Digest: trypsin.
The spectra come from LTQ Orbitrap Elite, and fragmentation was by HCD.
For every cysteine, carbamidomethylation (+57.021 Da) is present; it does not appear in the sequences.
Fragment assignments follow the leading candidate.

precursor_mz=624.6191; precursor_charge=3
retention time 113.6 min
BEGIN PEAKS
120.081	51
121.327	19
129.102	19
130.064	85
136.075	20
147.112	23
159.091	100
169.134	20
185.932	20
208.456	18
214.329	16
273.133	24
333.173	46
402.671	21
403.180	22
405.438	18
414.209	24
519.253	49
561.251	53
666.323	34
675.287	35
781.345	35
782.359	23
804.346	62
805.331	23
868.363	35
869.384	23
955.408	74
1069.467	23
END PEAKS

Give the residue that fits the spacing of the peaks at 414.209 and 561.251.
gap=147.042; residue=methionine (M) with oxidation; residue mass=147.035

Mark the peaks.
120.081: imm(F); 129.102: y1-H2O; 136.075: imm(Y); 147.112: y1; 159.091: imm(W); 273.133: a2; 333.173: y3; 402.671: b6²⁺; 403.180: LSSD internal; 414.209: b3; 519.253: y4; 561.251: b4; 666.323: y5; 781.345: y6; 804.346: b6; 868.363: y7; 955.408: y8

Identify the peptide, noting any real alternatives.
HYLM(+15.99)WGLSSDFWGEK, secure

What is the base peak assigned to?
The peak at m/z 159.091 is assigned to imm(W), which represents the immonium ion of tryptophan.